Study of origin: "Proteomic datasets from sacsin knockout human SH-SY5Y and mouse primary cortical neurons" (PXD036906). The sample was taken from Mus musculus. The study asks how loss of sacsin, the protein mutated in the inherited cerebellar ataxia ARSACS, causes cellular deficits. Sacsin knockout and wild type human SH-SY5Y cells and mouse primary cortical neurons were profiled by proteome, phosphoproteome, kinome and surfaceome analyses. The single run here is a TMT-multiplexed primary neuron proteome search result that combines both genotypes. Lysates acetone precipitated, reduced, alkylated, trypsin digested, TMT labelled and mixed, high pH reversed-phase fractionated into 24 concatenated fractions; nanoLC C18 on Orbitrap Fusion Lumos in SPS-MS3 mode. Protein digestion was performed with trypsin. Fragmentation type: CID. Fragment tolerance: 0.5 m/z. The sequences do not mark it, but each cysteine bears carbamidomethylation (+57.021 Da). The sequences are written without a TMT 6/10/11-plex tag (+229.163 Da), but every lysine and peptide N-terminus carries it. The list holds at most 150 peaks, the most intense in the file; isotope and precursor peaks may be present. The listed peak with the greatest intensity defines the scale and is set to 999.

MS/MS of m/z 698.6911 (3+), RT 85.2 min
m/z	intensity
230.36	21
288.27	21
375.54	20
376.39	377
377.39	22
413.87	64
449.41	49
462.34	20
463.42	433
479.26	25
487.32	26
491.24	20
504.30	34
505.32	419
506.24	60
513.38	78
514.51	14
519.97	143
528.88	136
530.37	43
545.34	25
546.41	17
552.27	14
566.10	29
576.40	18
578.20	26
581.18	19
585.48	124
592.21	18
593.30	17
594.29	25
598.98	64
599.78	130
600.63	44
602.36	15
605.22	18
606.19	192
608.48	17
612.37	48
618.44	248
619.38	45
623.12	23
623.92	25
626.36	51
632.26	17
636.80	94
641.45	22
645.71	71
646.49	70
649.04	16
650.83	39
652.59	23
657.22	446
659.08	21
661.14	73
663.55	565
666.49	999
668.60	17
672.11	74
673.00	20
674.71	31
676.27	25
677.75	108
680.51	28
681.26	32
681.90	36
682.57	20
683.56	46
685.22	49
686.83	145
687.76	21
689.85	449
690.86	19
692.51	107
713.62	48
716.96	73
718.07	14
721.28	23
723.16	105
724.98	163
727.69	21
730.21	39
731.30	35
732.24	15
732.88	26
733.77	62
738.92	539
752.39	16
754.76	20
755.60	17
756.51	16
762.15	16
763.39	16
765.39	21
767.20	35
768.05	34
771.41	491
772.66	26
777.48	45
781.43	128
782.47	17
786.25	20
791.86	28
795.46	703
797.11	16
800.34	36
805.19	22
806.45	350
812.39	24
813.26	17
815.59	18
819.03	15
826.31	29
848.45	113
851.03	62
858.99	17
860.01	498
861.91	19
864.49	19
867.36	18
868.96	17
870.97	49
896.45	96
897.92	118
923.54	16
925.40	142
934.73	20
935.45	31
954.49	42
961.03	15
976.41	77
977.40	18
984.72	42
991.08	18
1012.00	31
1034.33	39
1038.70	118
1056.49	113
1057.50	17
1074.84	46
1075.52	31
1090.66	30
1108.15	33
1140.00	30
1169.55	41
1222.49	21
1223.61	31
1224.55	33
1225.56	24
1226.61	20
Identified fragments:
376.39,y1
505.32,y2
618.44,y3
781.43,y4
896.45,y5
1056.49,y6
528.88,y6 2+
1169.55,y7
585.48,y7 2+
663.55,y9 2+
826.31,b6
925.40,b7
463.42,b7 2+
519.97,b8 2+
599.78,b9 2+
657.22,b10 2+
738.92,b11 2+
795.46,b12 2+
860.01,b13 2+
487.32,y2-H2O
689.85,y10-H2O 2+
377.39,y1 isotope
506.24,y2 isotope
619.38,y3 isotope
782.47,y4 isotope
1057.50,y6 isotope
Proposed sequence: HSEDAGVICDYLEK
Est. probability: 0.99
Chemical formula: C85[13C]8H146N20[15N]2O30S | Precursor error: +0.5 ppm | Backbone bonds with an ion: 9 of 13 | Protein's organism: Mus musculus | Observed mass: 2093.051 Da | Order taken from the database: H1-A5